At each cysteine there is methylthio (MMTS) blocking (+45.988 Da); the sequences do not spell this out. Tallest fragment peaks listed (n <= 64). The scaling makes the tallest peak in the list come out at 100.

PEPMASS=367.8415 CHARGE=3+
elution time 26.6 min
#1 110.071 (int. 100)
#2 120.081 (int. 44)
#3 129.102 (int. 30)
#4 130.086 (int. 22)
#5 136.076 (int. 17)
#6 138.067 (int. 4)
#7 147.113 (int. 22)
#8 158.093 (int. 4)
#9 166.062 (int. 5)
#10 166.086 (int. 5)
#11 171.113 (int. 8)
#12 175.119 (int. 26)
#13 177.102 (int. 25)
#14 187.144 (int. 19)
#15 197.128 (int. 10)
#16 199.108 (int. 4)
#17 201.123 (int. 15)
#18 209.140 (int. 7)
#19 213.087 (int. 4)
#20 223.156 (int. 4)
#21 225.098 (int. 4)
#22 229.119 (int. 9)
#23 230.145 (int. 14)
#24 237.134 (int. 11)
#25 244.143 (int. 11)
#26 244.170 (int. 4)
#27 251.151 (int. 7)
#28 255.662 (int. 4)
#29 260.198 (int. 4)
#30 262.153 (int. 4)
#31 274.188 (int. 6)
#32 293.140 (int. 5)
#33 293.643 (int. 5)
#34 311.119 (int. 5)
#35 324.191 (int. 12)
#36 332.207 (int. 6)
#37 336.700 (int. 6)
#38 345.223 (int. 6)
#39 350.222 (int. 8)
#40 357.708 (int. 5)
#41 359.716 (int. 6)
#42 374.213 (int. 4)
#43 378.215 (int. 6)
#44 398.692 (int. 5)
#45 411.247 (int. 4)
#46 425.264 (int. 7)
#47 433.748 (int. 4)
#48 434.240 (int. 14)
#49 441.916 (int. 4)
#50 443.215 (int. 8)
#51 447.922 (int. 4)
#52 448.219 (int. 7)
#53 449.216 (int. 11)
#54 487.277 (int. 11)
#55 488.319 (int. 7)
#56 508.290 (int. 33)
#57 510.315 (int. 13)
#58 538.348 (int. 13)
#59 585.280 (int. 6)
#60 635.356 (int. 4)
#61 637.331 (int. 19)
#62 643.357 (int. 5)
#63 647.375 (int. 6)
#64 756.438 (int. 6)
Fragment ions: 175.119 [y1+], 274.188 [y2+], 510.315 [y4+], 255.662 [y4++], 647.375 [y5+], 324.191 [y5++], 398.692 [y6++], 449.216 [y7++], 158.093 [y1-NH3+], 177.102 [a2+], 110.071 [Imm-H], 120.081 [Imm-F]
Peptide matches: {"GFTCHHVVR": "99%"}
PTMs: only the fixed ones
Chemical formula: C47H72N16O11S2
Mass error: +1.7 ppm
Intensity explained: 36%
Backbone bonds with an ion: 6 of 8
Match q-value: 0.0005
Observed mass: 1100.503 Da
Order not shown by the fragments: G1-F2, H6-V7

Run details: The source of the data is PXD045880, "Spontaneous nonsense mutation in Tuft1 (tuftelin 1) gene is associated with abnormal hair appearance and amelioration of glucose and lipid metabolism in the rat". The sample analysed here came from Rattus norvegicus. The study asks how a spontaneous nonsense mutation in the Tuft1 gene, found in the BXH6 recombinant inbred rat strain, affects glucose and lipid metabolism. Liver proteomes of four wild-type and four Tuft1 mutant BXH6 rats were compared by label-free DDA proteomics. Digestion protease: trypsin. Setup: Orbitrap Exploris 480, HCD.